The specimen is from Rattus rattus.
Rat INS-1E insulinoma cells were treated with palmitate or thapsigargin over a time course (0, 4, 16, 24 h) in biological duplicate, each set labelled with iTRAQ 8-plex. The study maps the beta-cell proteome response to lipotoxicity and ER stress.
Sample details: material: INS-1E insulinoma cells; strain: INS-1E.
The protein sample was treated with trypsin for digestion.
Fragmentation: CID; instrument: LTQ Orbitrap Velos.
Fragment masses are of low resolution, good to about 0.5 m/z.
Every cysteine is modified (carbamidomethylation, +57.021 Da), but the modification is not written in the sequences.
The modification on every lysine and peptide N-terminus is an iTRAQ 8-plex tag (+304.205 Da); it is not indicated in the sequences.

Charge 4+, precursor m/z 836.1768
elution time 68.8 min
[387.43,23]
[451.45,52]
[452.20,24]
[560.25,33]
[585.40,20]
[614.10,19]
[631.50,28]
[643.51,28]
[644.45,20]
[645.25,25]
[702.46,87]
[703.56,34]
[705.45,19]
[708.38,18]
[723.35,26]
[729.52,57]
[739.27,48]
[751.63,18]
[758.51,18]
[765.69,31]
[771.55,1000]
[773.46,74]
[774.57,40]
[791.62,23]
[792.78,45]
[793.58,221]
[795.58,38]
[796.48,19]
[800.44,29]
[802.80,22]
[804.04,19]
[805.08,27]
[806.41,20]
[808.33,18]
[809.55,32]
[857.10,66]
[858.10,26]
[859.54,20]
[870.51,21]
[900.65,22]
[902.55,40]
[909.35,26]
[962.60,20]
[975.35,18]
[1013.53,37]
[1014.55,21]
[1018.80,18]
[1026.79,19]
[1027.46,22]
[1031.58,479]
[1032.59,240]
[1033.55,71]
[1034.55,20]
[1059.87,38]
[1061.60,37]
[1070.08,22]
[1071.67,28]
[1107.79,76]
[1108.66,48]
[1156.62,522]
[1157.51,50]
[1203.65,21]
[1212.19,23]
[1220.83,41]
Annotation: 631.50 -> b(4), 702.46 -> b(5), 773.46 -> b(6), 902.55 -> b(7), 1031.58 -> b(8), 1061.60 -> b(20)²⁺, 870.51 -> y(7)-NH3, 1013.53 -> b(8)-H2O, 703.56 -> b(5) 13C, 774.57 -> b(6) 13C, 1014.55 -> b(8)-H2O 13C, 1032.59 -> b(8) 13C
Ranked matches:
1. ALAAAAEEPPPADTPAASVSAFDLGEQRER (90%)
Modifications: only the fixed ones | Elemental formula: C137[13C]7H229N40[15N]O50 | Mass error: -1.8 ppm | Share of listed intensity explained: 26% | Bond coverage: 6 of 29 | Observed mass: 3340.678 Da